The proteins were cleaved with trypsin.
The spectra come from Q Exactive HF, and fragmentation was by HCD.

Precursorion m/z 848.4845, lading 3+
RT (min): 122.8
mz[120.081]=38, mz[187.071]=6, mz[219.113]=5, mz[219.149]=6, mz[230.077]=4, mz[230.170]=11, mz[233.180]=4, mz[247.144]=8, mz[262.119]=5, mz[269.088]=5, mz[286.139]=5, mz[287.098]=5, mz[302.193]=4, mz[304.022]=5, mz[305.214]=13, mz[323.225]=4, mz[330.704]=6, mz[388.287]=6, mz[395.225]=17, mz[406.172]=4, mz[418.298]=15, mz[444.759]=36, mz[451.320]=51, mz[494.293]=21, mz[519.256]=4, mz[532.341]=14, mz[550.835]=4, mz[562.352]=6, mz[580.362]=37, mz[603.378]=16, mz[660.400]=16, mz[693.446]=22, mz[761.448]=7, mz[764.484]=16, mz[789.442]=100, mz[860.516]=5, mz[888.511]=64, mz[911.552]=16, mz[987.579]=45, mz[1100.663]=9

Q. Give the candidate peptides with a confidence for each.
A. [TMTpro]-LNAGEVVIGDGGFVFALEK[TMTpro]
Conf.: near certain, 99%

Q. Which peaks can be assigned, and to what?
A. [(120.081, "imm(F)"), (187.071, "internal GE"), (219.113, "internal FA"), (219.149, "internal FV-CO"), (230.077, "internal GDG"), (247.144, "internal FV"), (262.119, "internal GGF"), (286.139, "internal GEV"), (287.098, "internal GDGG"), (305.214, "cleaved tag"), (418.298, "b1"), (451.320, "y1"), (532.341, "b2"), (562.352, "y2-H2O"), (580.362, "y2"), (603.378, "b3"), (660.400, "b4"), (693.446, "y3"), (761.448, "a5"), (764.484, "y4"), (789.442, "b5"), (860.516, "a6"), (888.511, "b6"), (911.552, "y5"), (987.579, "b7"), (1100.663, "b8")]

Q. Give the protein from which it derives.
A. Betaine--homocysteine S-methyltransferase 1 (Bhmt, O09171), residues 17 to 35 (not unique: other genes encoding it, 1).